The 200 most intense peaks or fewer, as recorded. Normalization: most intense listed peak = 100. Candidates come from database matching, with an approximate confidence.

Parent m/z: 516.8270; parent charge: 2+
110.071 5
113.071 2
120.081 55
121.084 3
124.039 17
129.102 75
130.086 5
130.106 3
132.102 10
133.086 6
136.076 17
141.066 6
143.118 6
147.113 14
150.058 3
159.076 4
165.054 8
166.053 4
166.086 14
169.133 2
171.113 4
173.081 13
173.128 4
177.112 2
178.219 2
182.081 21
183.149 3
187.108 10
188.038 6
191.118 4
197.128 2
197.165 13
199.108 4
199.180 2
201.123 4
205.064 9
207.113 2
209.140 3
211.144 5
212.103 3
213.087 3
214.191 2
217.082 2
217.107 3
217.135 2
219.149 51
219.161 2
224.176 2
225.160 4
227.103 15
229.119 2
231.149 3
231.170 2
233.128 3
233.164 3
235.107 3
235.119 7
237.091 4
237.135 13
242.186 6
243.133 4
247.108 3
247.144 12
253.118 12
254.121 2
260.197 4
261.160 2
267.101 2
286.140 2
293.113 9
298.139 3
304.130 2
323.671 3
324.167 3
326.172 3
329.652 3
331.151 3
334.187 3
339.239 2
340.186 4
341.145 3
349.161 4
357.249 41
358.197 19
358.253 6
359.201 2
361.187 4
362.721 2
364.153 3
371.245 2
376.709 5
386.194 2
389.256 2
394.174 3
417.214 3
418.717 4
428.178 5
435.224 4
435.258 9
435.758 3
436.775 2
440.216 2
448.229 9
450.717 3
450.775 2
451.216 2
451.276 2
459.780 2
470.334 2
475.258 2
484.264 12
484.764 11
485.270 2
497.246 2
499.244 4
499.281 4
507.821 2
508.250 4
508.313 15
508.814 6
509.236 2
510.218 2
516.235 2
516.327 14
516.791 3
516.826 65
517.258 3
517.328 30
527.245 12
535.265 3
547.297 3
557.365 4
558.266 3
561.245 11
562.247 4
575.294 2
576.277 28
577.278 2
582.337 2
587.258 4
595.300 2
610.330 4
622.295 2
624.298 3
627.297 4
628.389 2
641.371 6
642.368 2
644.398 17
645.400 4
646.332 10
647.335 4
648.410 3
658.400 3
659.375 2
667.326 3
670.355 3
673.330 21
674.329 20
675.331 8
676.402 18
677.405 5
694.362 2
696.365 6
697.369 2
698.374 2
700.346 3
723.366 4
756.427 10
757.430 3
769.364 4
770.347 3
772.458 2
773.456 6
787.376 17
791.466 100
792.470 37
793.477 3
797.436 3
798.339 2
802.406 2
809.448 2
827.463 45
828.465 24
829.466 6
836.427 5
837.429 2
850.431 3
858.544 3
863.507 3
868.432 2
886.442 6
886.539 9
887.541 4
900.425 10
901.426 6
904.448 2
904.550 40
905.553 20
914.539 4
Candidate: KIFSSLPLK - 0.99
Modifications: none
Chemical formula: C50H85N11O12
Calculated monoisotopic mass: 1031.6379 Da
Precursor error: +1.5 ppm
Share of listed intensity explained: 42%
Taxon: Homo sapiens
Measured neutral mass: 1031.639 Da
Fragment ions:
m/z 147.113: y1
m/z 260.197: y2
m/z 357.249: y3
m/z 470.334: y4
m/z 557.365: y5
m/z 644.398: y6
m/z 791.466: y7
m/z 904.550: y8
m/z 242.186: b2
m/z 389.256: b3
m/z 676.402: b6
m/z 773.456: b7
m/z 886.539: b8
m/z 129.102: y1-H2O
m/z 130.086: y1-NH3
m/z 339.239: y3-H2O
m/z 224.176: b2-H2O
m/z 225.160: b2-NH3
m/z 371.245: b3-H2O
m/z 659.375: b6-NH3
m/z 756.427: b7-NH3
m/z 435.258: b8-NH3++
m/z 214.191: a2
m/z 648.410: a6
m/z 858.544: a8
m/z 507.821: prec-H2O++
m/z 508.313: prec-NH3++
m/z 516.826: prec++
m/z 435.224: internal-IFSS
m/z 120.081: Imm-F
m/z 121.084: Imm-F M+1
m/z 130.106: y1-H2O M+1
m/z 358.253: y3 M+1
m/z 435.758: b8-NH3++ M+1
m/z 508.814: prec-NH3++ M+1
m/z 517.328: prec++ M+1
m/z 645.400: y6 M+1
m/z 677.405: b6 M+1
m/z 757.430: b7-NH3 M+1
m/z 792.470: y7 M+1
m/z 793.477: y7 M+2
m/z 887.541: b8 M+1
m/z 905.553: y8 M+1
Further peaks fit a co-eluting peptide: GM[Oxidation]AERIPEL, 2+, precursor 516.26. Ions: y1 132.102, b2 205.064, y3 358.197, b5 561.245, b6 674.329, y7 827.463, b8 900.425

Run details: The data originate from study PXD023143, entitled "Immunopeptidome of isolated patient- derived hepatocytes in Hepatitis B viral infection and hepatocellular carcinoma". The sample comes from Homo sapiens. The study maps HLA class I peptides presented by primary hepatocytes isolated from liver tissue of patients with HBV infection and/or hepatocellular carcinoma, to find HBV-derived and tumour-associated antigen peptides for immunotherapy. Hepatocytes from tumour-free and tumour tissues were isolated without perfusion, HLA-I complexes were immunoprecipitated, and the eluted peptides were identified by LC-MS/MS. Experimental condition: extract: HLA-I bound peptides (immunoprecipitation). The workflow contained no protease digestion step. Spectra from Orbitrap Fusion Lumos, fragmentation method HCD.